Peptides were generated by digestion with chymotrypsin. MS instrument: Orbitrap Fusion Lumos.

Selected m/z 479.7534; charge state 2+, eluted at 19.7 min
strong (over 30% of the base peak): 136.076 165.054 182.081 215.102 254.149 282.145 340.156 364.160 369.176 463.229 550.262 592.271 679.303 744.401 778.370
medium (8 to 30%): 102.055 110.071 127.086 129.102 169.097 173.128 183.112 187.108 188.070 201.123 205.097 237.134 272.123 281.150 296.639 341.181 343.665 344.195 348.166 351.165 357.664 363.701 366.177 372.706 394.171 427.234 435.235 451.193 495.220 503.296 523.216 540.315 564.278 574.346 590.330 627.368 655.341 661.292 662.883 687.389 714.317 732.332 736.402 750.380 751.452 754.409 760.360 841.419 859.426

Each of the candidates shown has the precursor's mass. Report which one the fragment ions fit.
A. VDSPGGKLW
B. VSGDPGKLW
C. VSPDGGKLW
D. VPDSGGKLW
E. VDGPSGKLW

E fits best.

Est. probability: 0.99
What each peak is: a2 at 187.108; y1 at 205.097; b2 at 215.102; b3 at 272.123; a4 at 341.181; y6^2+ at 344.195; b4-H2O at 351.165; y7-H2O^2+ at 363.701; b4 at 369.176; y7^2+ at 372.706; b6-H2O at 495.220; y4 at 503.296; y5 at 590.330; y6 at 687.389; b8-H2O at 736.402; y7 at 744.401; b8 at 754.409; y8-H2O at 841.419; y8 at 859.426